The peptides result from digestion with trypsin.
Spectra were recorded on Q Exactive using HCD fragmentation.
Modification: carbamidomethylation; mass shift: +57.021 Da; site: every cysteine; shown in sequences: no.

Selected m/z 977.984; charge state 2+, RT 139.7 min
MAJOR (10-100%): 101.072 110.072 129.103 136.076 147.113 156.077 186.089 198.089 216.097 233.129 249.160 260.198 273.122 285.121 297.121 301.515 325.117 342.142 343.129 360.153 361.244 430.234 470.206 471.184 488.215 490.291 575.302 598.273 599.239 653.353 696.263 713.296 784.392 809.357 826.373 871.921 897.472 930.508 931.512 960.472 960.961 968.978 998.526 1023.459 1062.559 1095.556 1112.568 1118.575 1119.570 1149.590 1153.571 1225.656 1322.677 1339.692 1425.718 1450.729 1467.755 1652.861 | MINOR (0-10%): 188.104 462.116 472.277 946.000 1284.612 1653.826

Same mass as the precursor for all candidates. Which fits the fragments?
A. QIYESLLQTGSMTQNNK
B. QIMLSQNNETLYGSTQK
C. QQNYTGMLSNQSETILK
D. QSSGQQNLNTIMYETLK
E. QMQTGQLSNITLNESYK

QSSGQQNLNTIMYETLK, candidate D. Matching the b and y ions to the spectrum gives 1 for A, 2 for B, 3 for C, 16 for D and 2 for E.

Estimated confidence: firm, 99%
Labelled peaks: 784.39 [y6], 1112.57 [y9], 968.98 [precursor-H2O++], 1339.69 [y11], 653.35 [y5], 1225.66 [y10], 998.53 [y8], 361.24 [y3], 471.18 [b5-NH3], 147.11 [y1], 1467.76 [y12], 490.29 [y4], 360.15 [b4], 897.47 [y7], 826.37 [b8-NH3], 136.08 [imm. Y], 216.10 [b2], 260.20 [y2], 1450.73 [y12-NH3], 599.24 [b6-NH3], 101.07 [a1], 273.12 [int. SGQ], 713.30 [b7-NH3], 488.22 [b5], 198.09 [b2-H2O], 186.09 [int. GQ], 470.21 [b5-H2O], 1095.56 [y9-NH3], 1322.68 [y11-NH3], 343.13 [b4-NH3], 129.10 [y1-H2O], 1652.86 [y14], 1153.57 [b11-H2O], 342.14 [b4-H2O], 285.12 [b3-H2O], 472.28 [y4-H2O], 188.10 [a2], 1284.61 [b12-H2O]